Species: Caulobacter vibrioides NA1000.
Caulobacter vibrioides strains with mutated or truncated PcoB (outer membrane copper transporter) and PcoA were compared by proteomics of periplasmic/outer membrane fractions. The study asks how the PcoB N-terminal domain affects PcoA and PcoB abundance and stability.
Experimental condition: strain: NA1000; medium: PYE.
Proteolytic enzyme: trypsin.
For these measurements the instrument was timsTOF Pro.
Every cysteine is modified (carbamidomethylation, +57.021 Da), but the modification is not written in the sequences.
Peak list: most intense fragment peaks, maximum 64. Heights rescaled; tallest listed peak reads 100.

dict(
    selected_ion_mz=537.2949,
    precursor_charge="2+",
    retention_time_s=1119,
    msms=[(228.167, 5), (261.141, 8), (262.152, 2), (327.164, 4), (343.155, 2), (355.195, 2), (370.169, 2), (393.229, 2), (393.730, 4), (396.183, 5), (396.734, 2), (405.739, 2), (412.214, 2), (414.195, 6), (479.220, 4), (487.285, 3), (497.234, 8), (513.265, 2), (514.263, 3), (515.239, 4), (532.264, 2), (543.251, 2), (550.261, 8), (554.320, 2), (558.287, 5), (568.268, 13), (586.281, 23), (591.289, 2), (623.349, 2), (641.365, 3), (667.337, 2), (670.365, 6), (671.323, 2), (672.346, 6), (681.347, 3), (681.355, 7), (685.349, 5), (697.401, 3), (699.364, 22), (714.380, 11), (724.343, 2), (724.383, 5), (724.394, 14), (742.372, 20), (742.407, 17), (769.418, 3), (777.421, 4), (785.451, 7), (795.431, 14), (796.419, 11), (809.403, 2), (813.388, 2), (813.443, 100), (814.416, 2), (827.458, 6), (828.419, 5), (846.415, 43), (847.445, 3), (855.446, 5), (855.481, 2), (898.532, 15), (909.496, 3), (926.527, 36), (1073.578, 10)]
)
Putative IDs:
1. VKPGTASTAIE (prob. 0.99)
Modifications: none
Formula: C46H80N12O17
Precursor mass error: -1.1 ppm
Matched intensity: 58%
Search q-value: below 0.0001
Protein match: Thioredoxin reductase (CCNA_02964, A0A0H3CAF0)
Position in protein: 268-278
Observed mass: 1072.575 Da
Peptide ends: one end was not made by the enzyme
Order not shown by the fragments: V1-K2, P3-T5
Peaks accounted for: y2 (261.141), y6 (591.289), y9 (846.415), b2 (228.167), b6 (554.320), b7 (641.365), b8 (742.407), b9 (813.443), b10 (926.527), y9-H2O (828.419), b7-H2O (623.349), b8-H2O (724.394), b9-H2O (795.431), b9-NH3 (796.419), b10-NH3 (909.496), a9 (785.451), a10 (898.532), precursor (1073.578), internal PGTA (327.164), internal PGTAS (414.195)